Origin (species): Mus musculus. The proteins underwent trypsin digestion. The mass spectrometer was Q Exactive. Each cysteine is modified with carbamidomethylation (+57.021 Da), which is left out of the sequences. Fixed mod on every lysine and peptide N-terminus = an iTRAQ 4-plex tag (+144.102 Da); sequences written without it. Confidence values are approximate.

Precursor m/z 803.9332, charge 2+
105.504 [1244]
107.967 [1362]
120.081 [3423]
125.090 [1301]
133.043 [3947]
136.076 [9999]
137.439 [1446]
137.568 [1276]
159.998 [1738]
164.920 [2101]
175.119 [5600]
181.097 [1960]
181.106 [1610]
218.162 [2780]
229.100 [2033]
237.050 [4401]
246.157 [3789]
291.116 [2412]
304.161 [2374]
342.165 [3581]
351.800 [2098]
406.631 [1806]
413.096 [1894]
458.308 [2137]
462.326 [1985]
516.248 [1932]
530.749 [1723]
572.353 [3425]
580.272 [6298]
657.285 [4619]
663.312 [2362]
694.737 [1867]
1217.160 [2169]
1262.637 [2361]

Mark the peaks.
{"y4": 580.272, "y1": 175.119, "b1": 246.157, "b4": 572.353, "immonium F": 120.081, "a1": 218.162, "y2": 304.161, "y10": 1262.637, "b3": 458.308}

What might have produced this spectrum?
TVLNVLQDFEER (high)

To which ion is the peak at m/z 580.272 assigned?
m/z 580.272, ion y4, the last 4 residues (FEER), charge 1+.

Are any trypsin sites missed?
No site was missed.

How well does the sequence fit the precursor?
Error in ppm: +2.1 (calculated m/z 803.9315).